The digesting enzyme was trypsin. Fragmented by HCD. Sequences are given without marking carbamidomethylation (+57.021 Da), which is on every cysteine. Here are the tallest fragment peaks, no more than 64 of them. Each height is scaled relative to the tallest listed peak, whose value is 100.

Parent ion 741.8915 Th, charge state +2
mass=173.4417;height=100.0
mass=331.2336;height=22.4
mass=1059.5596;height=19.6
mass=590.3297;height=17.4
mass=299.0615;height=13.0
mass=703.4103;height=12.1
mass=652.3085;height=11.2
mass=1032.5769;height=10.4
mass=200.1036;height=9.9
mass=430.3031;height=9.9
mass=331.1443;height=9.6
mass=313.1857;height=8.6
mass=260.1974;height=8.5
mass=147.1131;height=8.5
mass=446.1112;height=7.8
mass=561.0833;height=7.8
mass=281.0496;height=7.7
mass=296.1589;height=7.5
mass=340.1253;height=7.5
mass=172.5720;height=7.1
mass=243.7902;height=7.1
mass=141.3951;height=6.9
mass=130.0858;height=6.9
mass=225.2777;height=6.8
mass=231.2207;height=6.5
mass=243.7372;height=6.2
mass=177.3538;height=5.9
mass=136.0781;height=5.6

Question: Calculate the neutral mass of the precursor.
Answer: The neutral mass is 1481.768 Da, from (m/z − 1.00728) × 2.

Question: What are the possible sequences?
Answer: (pyro)-QLAQNNQLCVALK
Certainty: 99%
Close rivals: none found

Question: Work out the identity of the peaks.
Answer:
y(1) 147.11
y(2) 260.20
y(3) 331.23
y(4) 430.30
y(5) 590.33
y(6) 703.41
y(9) 1059.56
b(3) 296.16
b(6) 652.31
y(1)-NH3 130.09
int LAQ 313.19
int CVA 331.14

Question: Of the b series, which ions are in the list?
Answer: b3 and b6.